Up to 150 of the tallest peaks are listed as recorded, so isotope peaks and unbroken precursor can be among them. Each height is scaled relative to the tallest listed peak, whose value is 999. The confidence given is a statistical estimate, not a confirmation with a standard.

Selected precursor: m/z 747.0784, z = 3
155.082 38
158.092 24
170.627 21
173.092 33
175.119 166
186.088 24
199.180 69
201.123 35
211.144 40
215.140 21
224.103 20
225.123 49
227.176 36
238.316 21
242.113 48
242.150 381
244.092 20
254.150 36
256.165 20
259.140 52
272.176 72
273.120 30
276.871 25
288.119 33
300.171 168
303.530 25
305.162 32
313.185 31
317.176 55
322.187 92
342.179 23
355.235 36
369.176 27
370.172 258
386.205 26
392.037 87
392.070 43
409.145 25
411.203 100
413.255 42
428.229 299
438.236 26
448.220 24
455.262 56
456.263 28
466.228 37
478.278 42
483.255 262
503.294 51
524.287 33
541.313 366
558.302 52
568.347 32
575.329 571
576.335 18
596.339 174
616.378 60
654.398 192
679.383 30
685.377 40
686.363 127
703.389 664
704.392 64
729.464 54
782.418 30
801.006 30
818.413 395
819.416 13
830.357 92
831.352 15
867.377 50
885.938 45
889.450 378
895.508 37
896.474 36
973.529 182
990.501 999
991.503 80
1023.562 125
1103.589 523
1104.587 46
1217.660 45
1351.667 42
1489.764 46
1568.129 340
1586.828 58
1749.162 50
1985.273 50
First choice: IQWLLPSGQLITADQPGVFR (prob. 0.99)
Calculated monoisotopic mass: 2238.2161 Da; Precursor mass error: -1.2 ppm; Backbone bonds with an ion: 15 of 19; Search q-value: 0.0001; Protein's organism: Schistosoma mansoni; Precursor neutral mass: 2238.213 Da; Order taken from the database: I1-Q2, P6-G8, G17-V18
Assignments: 155.082 [internal-PG]; 158.092 [y1-17]; 173.092 [internal-TA]; 175.119 [y1]; 186.088 [internal-GQ]; 199.180 [internal-LL-28]; 211.144 [internal-LP]; 215.140 [internal-IT]; 224.103 [internal-PSG-18]; 225.123 [b2-17]; 227.176 [internal-LL]; 242.113 [internal-PSG]; 242.150 [b2]; 244.092 [internal-DQ]; 254.150 [internal-PGV]; 272.176 [internal-WL-28]; 273.120 [internal-SGQ]; 288.119 [internal-TAD]; 300.171 [internal-WL]; 305.162 [y2-17]; 322.187 [y2]; 355.235 [internal-QLI]; 370.172 [internal-PSGQ]; 386.205 [internal-SGQL]; 411.203 [b3-17]; 413.255 [internal-WLL]; 428.229 [b3]; 478.278 [y4]; 483.255 [internal-PSGQL]; 524.287 [b4-17]; 541.313 [b4]; 558.302 [y5-17]; 575.329 [y5]; 576.335 [y5 isotope]; 596.339 [internal-PSGQLI]; 654.398 [b5]; 686.363 [y6-17]; 703.389 [y6]; 704.392 [y6 isotope]; 818.413 [y7]; 819.416 [y7 isotope]; 889.450 [y8]; 895.508 [b8]; 990.501 [y9]; 991.503 [y9 isotope]; 1023.562 [b9]; 1103.589 [y10]; 1104.587 [y10 isotope]

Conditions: The sample material stems from Schistosoma mansoni. Sample conditions: material: esophageal fragment; time: adult, 45 days after mouse infection. For digestion, trypsin was used.